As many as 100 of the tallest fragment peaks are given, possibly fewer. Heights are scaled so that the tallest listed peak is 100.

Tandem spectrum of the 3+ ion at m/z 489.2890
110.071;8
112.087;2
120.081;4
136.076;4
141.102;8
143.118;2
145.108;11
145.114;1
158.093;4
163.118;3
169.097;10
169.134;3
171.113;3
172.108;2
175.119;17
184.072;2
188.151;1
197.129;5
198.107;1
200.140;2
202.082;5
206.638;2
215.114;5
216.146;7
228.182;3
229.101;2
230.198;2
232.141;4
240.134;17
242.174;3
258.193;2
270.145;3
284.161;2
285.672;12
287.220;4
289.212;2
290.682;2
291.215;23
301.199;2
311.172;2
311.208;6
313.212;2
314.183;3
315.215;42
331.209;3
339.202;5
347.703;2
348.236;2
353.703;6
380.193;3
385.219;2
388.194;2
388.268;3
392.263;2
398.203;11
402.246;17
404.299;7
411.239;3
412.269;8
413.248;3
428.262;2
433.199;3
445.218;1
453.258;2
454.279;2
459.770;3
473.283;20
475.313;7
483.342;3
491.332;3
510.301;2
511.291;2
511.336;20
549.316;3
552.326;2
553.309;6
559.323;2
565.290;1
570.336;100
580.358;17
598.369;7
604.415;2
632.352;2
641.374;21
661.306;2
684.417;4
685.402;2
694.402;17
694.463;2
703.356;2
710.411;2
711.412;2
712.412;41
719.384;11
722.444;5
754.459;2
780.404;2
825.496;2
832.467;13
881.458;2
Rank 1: (itraq4)-AVPVSNIAPAAVGR (confidence 99%)
PTMs: an iTRAQ 4-plex tag on the N-terminus; Chemical formula: C62[13C]3H112N19[15N]O18; Calculated monoisotopic mass: 1464.8534 Da; Precursor mass error: -5.6 ppm; Bonds covered: 13 of 13; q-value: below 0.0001; Taxon: Mus musculus; Order not fixed by the main ion series: none
Labelled peaks:
m/z 112.087: imm R-17
m/z 141.102: internal-AP-28
m/z 143.118: internal-AV-28
m/z 145.108: whole tag
m/z 158.093: y1-17
m/z 169.097: internal-AP
m/z 169.134: internal-VP-28
m/z 171.113: internal-AV
m/z 175.119: y1
m/z 184.072: internal-SN-18
m/z 188.151: a1
m/z 197.129: internal-VP
m/z 202.082: internal-SN
m/z 215.114: y2-17
m/z 216.146: b1
m/z 232.141: y2
m/z 240.134: internal-APA
m/z 284.161: internal-PVS
m/z 285.672: y6(2+)
m/z 287.220: a2
m/z 311.172: internal-APAA
m/z 314.183: y3-17
m/z 315.215: b2
m/z 331.209: y3
m/z 339.202: internal-PAAV
m/z 385.219: y4-17
m/z 398.203: internal-PVSN
m/z 402.246: y4
m/z 412.269: b3
m/z 473.283: y5
m/z 483.342: a4
m/z 511.291: internal-PVSNI
m/z 511.336: b4
m/z 553.309: y6-17
m/z 570.336: y6
m/z 580.358: b5-18
m/z 598.369: b5
m/z 641.374: y7
m/z 684.417: a6
m/z 694.402: b6-18
m/z 712.412: b6
m/z 754.459: y8
m/z 825.496: b7

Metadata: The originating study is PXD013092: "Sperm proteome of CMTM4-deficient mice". The analysed material came from Mus musculus. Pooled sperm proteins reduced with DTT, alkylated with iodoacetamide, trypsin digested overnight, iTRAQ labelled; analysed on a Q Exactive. Recorded for this sample: material: sperm; itraq mix: Cmtm4 knockout and wild type. Enzymatic digestion was performed using trypsin. The peptides were measured on Q Exactive.